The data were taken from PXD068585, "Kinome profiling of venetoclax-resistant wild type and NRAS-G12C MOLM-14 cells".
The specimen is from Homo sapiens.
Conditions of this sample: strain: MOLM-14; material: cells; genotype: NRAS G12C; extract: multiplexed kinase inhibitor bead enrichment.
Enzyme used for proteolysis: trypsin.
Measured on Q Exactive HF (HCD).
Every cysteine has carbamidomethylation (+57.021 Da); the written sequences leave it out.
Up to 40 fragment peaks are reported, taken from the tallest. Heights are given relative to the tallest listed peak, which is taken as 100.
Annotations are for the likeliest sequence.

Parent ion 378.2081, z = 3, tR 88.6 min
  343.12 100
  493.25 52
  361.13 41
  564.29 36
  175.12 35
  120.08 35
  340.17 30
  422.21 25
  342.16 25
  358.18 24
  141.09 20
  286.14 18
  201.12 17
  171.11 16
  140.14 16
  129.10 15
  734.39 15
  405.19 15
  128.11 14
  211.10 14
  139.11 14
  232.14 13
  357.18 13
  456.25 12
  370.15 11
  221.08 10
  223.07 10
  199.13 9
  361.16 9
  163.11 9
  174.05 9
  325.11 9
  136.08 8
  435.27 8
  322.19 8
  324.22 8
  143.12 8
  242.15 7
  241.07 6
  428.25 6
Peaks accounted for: y1 = 175.12, y2 = 232.14, y3 = 422.21, y4 = 493.25, y5 = 564.29, y7 = 734.39, b2 = 171.11, b3 = 286.14, b5 = 456.25, y3-NH3 = 405.19, a2 = 143.12, a5 = 428.25, int. GLA = 242.15, int. ADIG = 357.18
Leading candidate: VADIGLAAW(+3.99)GR
Probability: 0.90
Alternatives: none found
Mods: oxidation to kynurenine on W9; Formula: C50H81N15O15; Share of listed intensity explained: 36%; Protein: Adenosylhomocysteinase (AHCY, P23526); Position in protein: 9-19; Observed mass: 1131.602 Da